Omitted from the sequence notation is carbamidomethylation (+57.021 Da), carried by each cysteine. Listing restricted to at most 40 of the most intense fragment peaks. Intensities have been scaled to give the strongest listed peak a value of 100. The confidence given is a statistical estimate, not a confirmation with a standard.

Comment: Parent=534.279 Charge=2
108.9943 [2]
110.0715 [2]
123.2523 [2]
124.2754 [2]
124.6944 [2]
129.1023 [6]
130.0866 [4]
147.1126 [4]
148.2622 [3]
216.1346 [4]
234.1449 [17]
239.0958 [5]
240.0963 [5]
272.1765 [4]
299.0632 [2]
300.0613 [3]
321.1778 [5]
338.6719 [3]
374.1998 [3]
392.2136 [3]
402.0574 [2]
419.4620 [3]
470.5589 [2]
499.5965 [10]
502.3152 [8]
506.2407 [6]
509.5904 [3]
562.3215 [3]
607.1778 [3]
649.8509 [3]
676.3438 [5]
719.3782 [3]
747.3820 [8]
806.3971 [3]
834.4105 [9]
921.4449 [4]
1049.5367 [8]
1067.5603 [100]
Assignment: RAYDVAASSK - 0.99
Modifications: none
Cleavages seen: 5 of 9
From protein: DNA topoisomerase 2 (Top2, P15348)
Residues: 223-232
Organism: Drosophila melanogaster
Observed mass: 1066.543 Da
Stretches of unproven order: R1-D4, V5-A6
Peaks accounted for: y1-H2O (129.1023) | y1-NH3 (130.0866) | y1 (147.1126) | y2-H2O (216.1346) | y2 (234.1449) | y3 (321.1778) | b6^2+ (338.6719) | b7^2+ (374.1998) | y4 (392.2136) | b4 (506.2407) | y6 (562.3215) | b6 (676.3438) | b7 (747.3820) | b8 (834.4105) | b9 (921.4449)

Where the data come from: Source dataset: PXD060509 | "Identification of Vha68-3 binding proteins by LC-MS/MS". Sample source (organism): Drosophila melanogaster. The study identifies proteins that bind Vha68-3 in Drosophila S2 cells. HA-tagged Vha68-3 was expressed and immunoprecipitated with anti-HA beads, and bound proteins were identified by label-free LC-MS/MS and compared with a control immunoprecipitation. Sample details: strain: S2 cell line; material: cells; extract: anti-HA immunoprecipitate, in-gel digest. Enzyme: trypsin. The experiment used Orbitrap Fusion Lumos as its mass spectrometer. Fragments with a clear isotope pattern were recalculated as singly charged ions.